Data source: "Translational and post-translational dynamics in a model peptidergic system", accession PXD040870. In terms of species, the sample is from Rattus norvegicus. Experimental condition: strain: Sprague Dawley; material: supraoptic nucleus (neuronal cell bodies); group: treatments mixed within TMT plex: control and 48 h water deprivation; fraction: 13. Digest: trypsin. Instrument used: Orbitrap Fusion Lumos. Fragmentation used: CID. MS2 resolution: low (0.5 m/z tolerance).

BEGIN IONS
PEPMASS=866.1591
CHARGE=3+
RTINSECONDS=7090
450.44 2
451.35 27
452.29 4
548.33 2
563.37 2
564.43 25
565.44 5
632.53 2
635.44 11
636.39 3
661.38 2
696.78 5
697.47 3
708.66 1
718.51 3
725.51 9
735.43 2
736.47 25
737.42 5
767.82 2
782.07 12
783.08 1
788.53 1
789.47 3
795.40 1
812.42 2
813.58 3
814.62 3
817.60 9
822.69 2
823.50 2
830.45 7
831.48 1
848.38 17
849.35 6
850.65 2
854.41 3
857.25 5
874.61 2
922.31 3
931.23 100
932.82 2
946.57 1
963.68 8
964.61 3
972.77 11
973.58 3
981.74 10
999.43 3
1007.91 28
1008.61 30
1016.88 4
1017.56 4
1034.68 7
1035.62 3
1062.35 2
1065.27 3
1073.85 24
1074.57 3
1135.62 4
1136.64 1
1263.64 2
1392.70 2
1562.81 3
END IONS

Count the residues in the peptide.
Its length is 19 residues.

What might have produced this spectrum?
(+304.21)-DAGLQAFQQEGIANITALK(+304.21) - confident

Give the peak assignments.
  451.35 y1
  452.29 y1 13C
  548.33 b3
  564.43 y2
  565.44 y2 13C
  635.44 y3
  636.39 y3 13C
  661.38 b4
  696.78 b10^2
  718.51 y4-H2O
  725.51 b11^2
  736.47 y4
  737.42 y4 13C
  782.07 b12^2
  789.47 b5
  817.60 b13^2
  874.61 b14^2
  931.23 b15^2
  963.68 y6
  964.61 y6 13C
  972.77 b16-H2O^2
  981.74 b16^2
  1007.91 b17-H2O^2
  1034.68 y7
  1035.62 y7 13C
  1073.85 b18^2
  1135.62 b8
  1136.64 b8 13C
  1263.64 b9
  1392.70 b10
  1562.81 b12

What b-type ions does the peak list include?
b3, b4, b5, b8, b9, b10, b11, b12, b13, b14, b15, b16 and b18.